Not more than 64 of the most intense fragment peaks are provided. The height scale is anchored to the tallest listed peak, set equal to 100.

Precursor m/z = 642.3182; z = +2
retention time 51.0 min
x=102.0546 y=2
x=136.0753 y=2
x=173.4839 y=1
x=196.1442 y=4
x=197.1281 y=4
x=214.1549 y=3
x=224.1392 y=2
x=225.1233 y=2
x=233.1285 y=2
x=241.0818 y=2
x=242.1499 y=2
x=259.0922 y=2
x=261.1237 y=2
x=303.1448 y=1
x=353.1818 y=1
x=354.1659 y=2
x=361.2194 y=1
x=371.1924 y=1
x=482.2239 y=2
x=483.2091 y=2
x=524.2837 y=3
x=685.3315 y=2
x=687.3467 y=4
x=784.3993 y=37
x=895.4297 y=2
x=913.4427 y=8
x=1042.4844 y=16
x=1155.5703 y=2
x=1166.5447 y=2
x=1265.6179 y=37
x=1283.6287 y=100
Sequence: QLEEPYYRSV
Posterior probability: 99%
Alternatives: none in contention
Calculated mass: 1282.6194 Da | Intensity explained: 77% | Cleavages seen: 8 of 9 | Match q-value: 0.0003 | Protein: Multidrug resistance-associated protein 1 (ABCC1, P33527)
Labelled peaks:
102.05 → E immonium
136.08 → Y immonium
214.15 → a2
224.14 → b2-H2O
225.12 → b2-NH3
242.15 → b2
353.18 → b3-H2O
354.17 → b3-NH3
361.22 → y3
371.19 → b3
482.22 → b4-H2O
483.21 → b4-NH3
524.28 → y4
687.35 → y5
784.40 → y6
895.43 → y7-H2O
913.44 → y7
1042.48 → y8
1155.57 → y9
1166.54 → b9
1283.63 → precursor

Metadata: Sample from Homo sapiens. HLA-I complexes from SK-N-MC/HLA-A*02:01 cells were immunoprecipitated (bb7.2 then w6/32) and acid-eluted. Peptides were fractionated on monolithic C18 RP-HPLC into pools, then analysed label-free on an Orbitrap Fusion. Experimental condition: run type: fraction series; strain: SK-N-MC expressing HLA-A*02:01; material: cells; health: Ewing sarcoma; treatment: untreated; extract: HLA class I peptides (bb7.2 immunoprecipitation); fraction: 7. Digestion: none; peptides measured without protease treatment. Tandem mass spectra were obtained on Orbitrap Fusion.